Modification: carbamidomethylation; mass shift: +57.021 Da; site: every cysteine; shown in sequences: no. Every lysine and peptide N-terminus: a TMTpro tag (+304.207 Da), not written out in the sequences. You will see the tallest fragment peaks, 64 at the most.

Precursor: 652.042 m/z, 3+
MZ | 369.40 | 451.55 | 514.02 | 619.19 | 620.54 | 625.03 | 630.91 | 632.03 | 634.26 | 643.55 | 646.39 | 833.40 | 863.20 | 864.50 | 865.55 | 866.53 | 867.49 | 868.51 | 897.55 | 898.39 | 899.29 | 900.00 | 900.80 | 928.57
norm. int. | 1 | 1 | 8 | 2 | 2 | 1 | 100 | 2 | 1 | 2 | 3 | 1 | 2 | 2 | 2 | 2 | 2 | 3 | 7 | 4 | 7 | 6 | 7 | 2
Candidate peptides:
* KCEPIVM(ox)TVPR, 90%
Elemental formula: C73[13C]14H150N18[15N]4O23S2; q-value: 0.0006; Protein match: Coronin-1B (CORO1B, Q9BR76); Position in protein: 344-354; Species: Homo sapiens; Neutral mass: 1953.104 Da; Order not fixed by the main ion series: K1-C2, P4-R11
Ion assignments:
928.57 → y8
897.55 → b2
514.02 → b3++
898.39 → b2 isotope

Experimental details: Organism: Homo sapiens. Sample conditions: material: cultured cells; health: pancreatic ductal adenocarcinoma (KRAS mutant); extract: total peptides (global proteome); multiplexed conditions: SCH772984 1 uM vs vehicle (DMSO), 1 h and 24 h; fraction: 15. Digestion protease: trypsin. Tandem mass spectra were obtained on Orbitrap Fusion Lumos by means of CID fragmentation. The fragment scans are low resolution (about ±0.5 m/z).